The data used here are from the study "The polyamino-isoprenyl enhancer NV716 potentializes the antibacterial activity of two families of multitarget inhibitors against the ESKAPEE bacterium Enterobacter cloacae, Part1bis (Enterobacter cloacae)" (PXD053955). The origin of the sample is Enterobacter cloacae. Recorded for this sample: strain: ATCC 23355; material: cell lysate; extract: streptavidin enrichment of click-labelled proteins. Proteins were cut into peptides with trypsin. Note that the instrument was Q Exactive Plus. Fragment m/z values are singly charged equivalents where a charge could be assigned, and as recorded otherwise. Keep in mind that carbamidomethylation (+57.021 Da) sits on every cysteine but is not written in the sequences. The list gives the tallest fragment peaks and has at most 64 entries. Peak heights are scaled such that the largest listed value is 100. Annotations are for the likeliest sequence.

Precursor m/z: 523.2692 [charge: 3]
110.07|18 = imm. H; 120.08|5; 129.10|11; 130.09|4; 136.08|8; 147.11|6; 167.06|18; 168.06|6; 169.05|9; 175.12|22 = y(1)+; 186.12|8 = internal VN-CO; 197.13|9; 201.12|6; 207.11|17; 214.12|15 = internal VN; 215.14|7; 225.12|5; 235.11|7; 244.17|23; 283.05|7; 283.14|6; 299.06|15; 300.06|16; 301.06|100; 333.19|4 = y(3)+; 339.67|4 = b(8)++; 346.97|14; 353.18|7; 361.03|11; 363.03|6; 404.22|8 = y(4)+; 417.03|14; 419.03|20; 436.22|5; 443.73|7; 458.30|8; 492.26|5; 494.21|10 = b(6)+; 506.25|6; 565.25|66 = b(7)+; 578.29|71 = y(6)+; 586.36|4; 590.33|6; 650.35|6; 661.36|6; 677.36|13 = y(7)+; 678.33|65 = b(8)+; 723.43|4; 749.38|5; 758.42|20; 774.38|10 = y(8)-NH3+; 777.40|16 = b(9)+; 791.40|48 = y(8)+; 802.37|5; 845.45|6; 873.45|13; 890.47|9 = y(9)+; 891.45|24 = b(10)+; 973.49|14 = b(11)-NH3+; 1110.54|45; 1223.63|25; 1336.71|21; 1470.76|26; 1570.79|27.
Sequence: HGGQGGAIVNVSSAASR [99%]
Modifications: none
Elemental formula: C63H106N24O23
Calculated mass: 1566.7863 Da
Precursor mass error: -0.3 ppm
Explained intensity: 41%
Bonds covered: 9 of 16
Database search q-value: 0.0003
Protein match: SDR family oxidoreductase (HWQ14_09210, A0A7H8UDD2)
Residues: 130-146